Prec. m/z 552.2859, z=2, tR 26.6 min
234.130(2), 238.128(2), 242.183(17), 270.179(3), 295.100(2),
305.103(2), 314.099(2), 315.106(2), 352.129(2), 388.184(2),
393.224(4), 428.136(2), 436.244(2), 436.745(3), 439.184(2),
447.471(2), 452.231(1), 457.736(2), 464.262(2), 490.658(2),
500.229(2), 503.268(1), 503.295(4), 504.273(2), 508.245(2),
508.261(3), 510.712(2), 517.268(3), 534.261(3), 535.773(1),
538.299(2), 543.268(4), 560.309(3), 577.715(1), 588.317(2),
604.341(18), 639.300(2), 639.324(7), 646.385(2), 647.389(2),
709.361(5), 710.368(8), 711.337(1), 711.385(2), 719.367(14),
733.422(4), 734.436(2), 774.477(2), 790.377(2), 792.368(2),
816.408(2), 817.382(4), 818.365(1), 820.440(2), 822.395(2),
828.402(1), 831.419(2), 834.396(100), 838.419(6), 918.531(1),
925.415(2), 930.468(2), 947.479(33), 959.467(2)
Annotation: 503.295 is y4, 604.341 is y5 +T, 719.367 is y6 +D, 834.396 is y7 +D, 947.479 is y8 +I, 270.179 is b2 +[Carbamidomethyl]-VI, 500.229 is b4 +DD, 828.402 is b7 +TNI, 817.382 is y7-NH3, 930.468 is y8-NH3, 242.183 is a2
Interpretation: [Carbamidomethyl]-VIDDTNITR (confidence 0.80); or none of these (confidence 0.20)
Measured neutral mass: 1102.557 Da

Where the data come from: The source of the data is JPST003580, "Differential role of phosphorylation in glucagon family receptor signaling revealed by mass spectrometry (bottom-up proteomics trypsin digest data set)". The sample was sourced from Homo sapiens. The sample: strain: FreeStyle 293-F; material: cells; treatment: biotinylated GCGR agonist; dose: 1 µM; time: 10 min. The protein sample was treated with trypsin for digestion.